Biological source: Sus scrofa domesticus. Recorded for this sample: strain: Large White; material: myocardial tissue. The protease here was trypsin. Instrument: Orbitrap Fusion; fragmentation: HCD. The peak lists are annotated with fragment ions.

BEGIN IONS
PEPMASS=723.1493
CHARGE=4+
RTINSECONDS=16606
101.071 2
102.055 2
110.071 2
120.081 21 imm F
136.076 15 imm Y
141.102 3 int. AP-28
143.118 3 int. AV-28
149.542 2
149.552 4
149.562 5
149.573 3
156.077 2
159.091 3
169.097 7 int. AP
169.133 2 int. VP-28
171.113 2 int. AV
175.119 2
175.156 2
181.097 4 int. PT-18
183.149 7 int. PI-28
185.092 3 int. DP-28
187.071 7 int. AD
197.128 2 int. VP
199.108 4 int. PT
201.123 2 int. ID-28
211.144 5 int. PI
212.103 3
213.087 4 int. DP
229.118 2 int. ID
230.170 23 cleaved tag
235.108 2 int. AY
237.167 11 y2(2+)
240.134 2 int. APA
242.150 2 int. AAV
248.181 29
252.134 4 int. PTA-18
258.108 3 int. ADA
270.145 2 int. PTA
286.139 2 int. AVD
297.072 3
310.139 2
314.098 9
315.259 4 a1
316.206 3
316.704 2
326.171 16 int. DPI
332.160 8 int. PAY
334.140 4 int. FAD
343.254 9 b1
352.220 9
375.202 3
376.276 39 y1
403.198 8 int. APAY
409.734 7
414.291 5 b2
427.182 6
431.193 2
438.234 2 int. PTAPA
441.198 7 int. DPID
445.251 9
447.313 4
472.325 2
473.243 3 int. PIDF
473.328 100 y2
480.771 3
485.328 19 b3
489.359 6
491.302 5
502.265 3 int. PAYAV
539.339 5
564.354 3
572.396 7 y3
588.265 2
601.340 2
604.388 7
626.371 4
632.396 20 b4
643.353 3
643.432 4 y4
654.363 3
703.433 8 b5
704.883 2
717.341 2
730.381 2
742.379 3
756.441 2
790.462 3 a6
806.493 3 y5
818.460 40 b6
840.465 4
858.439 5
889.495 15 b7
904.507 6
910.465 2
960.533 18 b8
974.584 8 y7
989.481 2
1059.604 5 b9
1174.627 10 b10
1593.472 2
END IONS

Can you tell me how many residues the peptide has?
24 amino acid residues.

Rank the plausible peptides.
[TMT6plex]-IAAFADAAVDPIDFPTAPAYAVPK[TMT6plex] (0.99)

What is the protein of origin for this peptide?
Acetyl-CoA acetyltransferase, mitochondrial (ACAT1, A0A8D0ZEA7), residues 311 to 334.

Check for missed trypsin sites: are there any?
None were missed.

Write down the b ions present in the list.
b1, b2, b3, b4, b5, b6, b7, b8, b9 and b10.

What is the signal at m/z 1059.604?
Ion: b9. m/z: 1059.604. Corresponds to the first 9 residues (IAAFADAAV), charge 1+.